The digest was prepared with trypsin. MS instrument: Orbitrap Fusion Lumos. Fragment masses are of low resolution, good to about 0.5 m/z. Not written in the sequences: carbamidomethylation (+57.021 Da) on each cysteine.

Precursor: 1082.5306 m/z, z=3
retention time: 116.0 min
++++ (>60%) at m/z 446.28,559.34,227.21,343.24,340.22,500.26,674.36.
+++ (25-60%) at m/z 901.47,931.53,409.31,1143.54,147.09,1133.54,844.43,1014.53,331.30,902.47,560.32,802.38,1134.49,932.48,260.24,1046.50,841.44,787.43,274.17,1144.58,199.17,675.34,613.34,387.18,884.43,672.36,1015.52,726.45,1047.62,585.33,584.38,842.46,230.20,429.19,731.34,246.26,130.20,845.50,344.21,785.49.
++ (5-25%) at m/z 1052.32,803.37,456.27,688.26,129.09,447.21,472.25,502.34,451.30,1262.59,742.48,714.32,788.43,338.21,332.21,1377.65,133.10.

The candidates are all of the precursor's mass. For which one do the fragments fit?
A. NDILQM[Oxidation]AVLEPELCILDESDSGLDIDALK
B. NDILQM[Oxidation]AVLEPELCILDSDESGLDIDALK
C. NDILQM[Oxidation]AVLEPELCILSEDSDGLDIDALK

Answer: A
Counting the matched b and y ions gives 24 for A, 22 for B and 21 for C.

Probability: 99%
What each peak is: 129.09 (y1-H2O) | 147.09 (y1) | 230.20 (b2) | 260.24 (y2) | 331.30 (y3) | 343.24 (b3) | 429.19 (y4-NH3) | 446.28 (y4) | 447.21 (y4 isotope) | 451.30 (b8 2+) | 456.27 (b4) | 559.34 (y5) | 584.38 (b5) | 674.36 (y6) | 675.34 (y6 isotope) | 714.32 (b6-NH3) | 731.34 (b6) | 787.43 (y7) | 788.43 (y7 isotope) | 802.38 (b7 or y15 2+) | 844.43 (y8) | 845.50 (y8 isotope) | 884.43 (b8-NH3) | 901.47 (b8) | 902.47 (b8 isotope) | 931.53 (y9) | 932.48 (y9 isotope) | 1014.53 (b9) | 1015.52 (b9 isotope) | 1046.50 (y10) | 1047.62 (y10 isotope) | 1052.32 (y19 2+) | 1133.54 (y11) | 1134.49 (y11 isotope) | 1143.54 (b10) | 1144.58 (b10 isotope) | 1262.59 (y12) | 1377.65 (y13)